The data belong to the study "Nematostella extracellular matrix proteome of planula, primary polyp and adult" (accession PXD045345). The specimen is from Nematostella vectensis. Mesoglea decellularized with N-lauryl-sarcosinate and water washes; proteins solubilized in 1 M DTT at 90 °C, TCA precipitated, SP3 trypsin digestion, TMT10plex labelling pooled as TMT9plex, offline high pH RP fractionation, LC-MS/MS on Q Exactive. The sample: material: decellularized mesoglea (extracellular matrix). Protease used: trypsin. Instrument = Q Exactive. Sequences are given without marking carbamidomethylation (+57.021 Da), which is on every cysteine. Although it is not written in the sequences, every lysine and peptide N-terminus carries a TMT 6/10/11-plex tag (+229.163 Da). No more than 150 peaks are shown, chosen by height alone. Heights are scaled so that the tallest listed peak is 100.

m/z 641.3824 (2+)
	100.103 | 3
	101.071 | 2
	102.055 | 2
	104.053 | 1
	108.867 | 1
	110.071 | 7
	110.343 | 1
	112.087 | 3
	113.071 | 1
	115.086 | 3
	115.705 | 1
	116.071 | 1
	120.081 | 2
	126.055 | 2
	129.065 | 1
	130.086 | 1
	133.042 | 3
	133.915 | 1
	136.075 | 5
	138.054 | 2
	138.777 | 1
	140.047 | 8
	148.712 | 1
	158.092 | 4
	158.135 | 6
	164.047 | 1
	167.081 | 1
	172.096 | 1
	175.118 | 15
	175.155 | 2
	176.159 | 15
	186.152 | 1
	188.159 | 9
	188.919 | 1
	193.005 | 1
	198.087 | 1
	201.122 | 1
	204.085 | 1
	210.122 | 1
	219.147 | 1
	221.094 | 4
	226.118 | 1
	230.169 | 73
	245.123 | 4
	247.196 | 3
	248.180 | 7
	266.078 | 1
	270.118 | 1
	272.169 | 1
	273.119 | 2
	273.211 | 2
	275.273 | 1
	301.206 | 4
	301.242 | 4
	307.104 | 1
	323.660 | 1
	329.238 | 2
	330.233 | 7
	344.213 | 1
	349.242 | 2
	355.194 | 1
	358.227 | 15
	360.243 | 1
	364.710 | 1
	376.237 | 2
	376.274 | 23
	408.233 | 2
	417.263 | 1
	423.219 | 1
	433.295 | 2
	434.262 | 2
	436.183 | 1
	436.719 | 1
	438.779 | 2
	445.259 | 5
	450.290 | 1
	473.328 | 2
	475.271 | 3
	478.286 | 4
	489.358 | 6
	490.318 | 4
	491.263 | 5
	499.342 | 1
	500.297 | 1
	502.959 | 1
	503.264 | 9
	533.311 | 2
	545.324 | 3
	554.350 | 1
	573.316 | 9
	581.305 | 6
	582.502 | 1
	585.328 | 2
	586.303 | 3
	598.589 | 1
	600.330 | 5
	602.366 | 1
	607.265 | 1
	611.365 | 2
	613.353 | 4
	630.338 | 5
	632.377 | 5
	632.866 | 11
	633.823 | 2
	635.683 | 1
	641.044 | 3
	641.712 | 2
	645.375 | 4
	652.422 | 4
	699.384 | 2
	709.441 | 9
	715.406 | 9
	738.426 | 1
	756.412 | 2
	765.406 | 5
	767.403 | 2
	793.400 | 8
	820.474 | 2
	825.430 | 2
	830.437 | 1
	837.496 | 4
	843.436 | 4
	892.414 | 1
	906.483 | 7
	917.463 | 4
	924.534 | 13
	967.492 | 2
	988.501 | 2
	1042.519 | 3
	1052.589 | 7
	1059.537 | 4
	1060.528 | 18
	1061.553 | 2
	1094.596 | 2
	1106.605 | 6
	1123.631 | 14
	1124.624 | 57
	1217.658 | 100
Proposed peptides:
  QSQGYLK (prob. 99%)
Modified residues: only the fixed ones
Formula: C52[13C]8H98N12[15N]2O16
Mass error: +0.6 ppm
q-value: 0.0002
Protein match: Phytanoyl-CoA dioxygenase (NEMVEDRAFT_v1g238308, A7RHI1)
Position in protein: 32-38
Organism: Nematostella vectensis
Precursor neutral mass: 1280.750 Da
Order taken from the database: none
Annotated peaks: tag ion 230.169 | y1 376.274 | b1 358.227 | y6 924.534 | precursor-NH3++ 632.866 | y4 709.441 | b3 573.316 | b5 793.400 | b6 906.483 | a1 330.233 | y2 489.358 | Y immonium 136.075 | precursor-H2O++ 632.377 | b4 630.338 | a5 765.406 | b2 445.259 | y3 652.422 | y5 837.496 | a3 545.324 | Q immonium 101.071 | internal SQG 273.119 | y5-NH3 820.474 | a2 417.263 | internal SQGY 436.183